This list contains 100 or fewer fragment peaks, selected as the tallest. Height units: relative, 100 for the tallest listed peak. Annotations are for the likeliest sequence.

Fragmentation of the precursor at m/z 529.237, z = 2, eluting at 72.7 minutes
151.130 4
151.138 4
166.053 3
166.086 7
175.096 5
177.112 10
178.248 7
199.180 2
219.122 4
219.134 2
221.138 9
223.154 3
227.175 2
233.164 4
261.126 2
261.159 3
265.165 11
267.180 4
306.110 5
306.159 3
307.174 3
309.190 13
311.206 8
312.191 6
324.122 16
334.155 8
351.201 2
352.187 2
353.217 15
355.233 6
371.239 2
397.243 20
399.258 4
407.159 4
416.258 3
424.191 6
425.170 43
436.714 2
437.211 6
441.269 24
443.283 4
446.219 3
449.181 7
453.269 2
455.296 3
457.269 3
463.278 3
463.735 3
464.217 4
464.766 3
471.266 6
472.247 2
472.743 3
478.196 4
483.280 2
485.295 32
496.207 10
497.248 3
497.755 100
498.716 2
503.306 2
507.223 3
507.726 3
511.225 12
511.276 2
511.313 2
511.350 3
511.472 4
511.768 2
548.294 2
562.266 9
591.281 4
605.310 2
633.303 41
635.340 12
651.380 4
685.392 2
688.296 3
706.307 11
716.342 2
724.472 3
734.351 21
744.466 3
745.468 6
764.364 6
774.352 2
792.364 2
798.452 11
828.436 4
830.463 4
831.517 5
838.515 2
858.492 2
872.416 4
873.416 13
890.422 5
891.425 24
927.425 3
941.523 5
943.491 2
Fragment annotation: {"y1": 166.053, "y3-H2O": 306.110, "a2": 306.159, "y3": 324.122, "b2": 334.155, "y4-H2O": 407.159, "y4": 425.170, "b3": 449.181, "y5-H2O": 478.196, "y5": 496.207, "b4": 562.266, "y6-H2O": 591.281, "a5": 605.310, "b5": 633.303, "y7-H2O": 706.307, "b6-H2O": 716.342, "b6": 734.351}
Interpretation: FWDLATGTM(ox)
Probability: 99%
Theoretical neutral mass: 1056.4586 Da
Matched intensity: 26%
Bonds covered: 6 of 8
Species: Homo sapiens
Order not fixed by the main ion series: F1-W2, G7-T8

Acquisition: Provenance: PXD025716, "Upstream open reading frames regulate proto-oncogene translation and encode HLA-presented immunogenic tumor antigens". The sample is from Homo sapiens. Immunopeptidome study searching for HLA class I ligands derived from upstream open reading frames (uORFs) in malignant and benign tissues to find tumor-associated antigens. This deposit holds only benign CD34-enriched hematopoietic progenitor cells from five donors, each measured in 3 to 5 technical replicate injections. The sample: material: CD34-enriched hematopoietic progenitor cells from mobilized blood; clinical group: benign (no hematological malignancy); extract: HLA class I peptides (W6/32 immunoaffinity); method: nano-LC-MS/MS, Orbitrap Fusion Lumos, CID, positive. Proteolytic digestion was not part of the sample preparation. Fragment ions were generated by CID.